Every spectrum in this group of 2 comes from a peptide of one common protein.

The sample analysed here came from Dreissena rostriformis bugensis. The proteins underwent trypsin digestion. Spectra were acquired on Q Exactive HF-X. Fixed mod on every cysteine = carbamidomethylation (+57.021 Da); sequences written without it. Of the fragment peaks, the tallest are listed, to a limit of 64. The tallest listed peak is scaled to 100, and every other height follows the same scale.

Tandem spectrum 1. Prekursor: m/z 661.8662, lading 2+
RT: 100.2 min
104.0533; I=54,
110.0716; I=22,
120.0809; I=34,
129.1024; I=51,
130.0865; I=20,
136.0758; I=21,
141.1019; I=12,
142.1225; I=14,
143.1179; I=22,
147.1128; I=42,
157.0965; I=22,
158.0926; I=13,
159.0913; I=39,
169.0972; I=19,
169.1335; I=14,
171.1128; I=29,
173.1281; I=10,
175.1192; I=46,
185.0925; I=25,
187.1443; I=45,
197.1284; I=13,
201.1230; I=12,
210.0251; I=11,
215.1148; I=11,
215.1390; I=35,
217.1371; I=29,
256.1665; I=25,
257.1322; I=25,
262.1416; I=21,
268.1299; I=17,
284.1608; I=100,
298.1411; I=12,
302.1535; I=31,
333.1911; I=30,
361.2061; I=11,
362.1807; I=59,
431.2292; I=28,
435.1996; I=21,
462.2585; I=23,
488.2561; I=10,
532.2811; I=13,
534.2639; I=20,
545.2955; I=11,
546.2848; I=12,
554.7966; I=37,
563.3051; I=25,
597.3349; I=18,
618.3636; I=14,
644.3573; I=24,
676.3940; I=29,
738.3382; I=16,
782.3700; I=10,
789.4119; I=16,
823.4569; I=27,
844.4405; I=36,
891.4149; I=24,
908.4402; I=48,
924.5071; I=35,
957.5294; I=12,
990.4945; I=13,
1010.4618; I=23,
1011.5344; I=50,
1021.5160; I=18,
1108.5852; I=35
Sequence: LTPSTFLTTVDK
Reliability: firm, 99%
Annotated peaks: Imm-F = 120.08 | y(1)-H2O = 129.10 | y(1)-NH3 = 130.09 | y(1) = 147.11 | a(2) = 187.14 | b(2)-H2O = 197.13 | b(2) = 215.14 | y(2) = 262.14 | y(3) = 361.21 | y(4) = 462.26 | y(5)-H2O = 545.30 | y(5)-NH3 = 546.28 | y(10)++ = 554.80 | y(5) = 563.31 | y(6) = 676.39 | y(7) = 823.46 | y(8) = 924.51 | y(9) = 1011.53 | y(10) = 1108.59

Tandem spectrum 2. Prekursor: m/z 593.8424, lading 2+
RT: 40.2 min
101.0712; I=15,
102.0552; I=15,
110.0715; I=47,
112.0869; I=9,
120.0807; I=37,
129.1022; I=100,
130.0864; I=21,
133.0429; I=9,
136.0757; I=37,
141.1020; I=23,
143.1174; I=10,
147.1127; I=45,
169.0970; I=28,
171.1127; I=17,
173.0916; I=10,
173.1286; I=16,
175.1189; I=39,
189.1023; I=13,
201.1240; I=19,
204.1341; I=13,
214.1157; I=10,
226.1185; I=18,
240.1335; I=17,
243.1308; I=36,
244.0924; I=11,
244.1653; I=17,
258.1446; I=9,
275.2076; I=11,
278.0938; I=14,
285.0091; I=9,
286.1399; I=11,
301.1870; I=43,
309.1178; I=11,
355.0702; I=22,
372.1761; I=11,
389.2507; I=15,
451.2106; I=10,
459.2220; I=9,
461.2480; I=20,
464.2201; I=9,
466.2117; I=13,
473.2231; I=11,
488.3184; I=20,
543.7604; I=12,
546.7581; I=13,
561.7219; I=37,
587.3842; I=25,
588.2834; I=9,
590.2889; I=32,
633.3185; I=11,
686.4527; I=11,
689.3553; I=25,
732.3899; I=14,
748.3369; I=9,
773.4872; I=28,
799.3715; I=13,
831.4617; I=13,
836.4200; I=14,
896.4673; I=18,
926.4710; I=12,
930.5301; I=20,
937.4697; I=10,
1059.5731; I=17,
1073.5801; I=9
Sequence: LGDQSVVVNKK
Reliability: firm, 99%
Annotated peaks: Imm-Q = 101.07 | y(1)-H2O = 129.10 | y(1)-NH3 = 130.09 | a(2) = 143.12 | y(1) = 147.11 | b(2) = 171.11 | a(3) = 258.14 | y(2) = 275.21 | b(3) = 286.14 | y(3) = 389.25 | y(4) = 488.32 | y(5) = 587.38 | y(6) = 686.45 | y(7) = 773.49

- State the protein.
  Dolichyl-diphosphooligosaccharide--protein glycosyltransferase subunit 2 (DPMN_069810, A0A9D3YZQ2, Dreissena polymorpha).

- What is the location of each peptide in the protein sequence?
  LTPSTFLTTVDK (20-31), LGDQSVVVNKK (310-320).

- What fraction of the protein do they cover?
  They cover 5% of the protein, 23 of its 501 residues.